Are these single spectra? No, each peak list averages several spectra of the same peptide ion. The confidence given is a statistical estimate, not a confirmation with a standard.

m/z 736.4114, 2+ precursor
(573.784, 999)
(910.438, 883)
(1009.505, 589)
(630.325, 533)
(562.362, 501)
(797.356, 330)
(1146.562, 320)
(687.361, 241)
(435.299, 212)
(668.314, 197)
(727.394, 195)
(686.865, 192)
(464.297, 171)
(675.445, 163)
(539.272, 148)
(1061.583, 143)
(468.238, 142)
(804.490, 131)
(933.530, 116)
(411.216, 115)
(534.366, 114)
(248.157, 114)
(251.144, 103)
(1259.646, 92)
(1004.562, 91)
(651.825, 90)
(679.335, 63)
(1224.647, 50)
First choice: VLIHVLEEAGYTK, 0.99
Mods: none | Molecular formula: C68H110N16O20 | Monoisotopic mass: 1470.8082 Da | Bond coverage: 11 of 12 | Order not shown by the fragments: T12-K13
Assigned peaks: y2 (248.157) | internal IH (251.144) | y3 (411.216) | y4 (468.238) | a5 (534.366) | y5 (539.272) | b5 (562.362) | y10^2 (573.784) | y11^2 (630.325) | y6 (668.314) | b6 (675.445) | y12^2 (686.865) | y12^2 iso1 (687.361) | precursor-H2O^2 (727.394) | y7 (797.356) | b7 (804.490) | y8 (910.438) | b8 (933.530) | b9 (1004.562) | y9 (1009.505) | b10 (1061.583) | y10 (1146.562) | b11 (1224.647) | y11 (1259.646)

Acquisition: Species sampled: Zea mays. Method used for fragmentation: CID.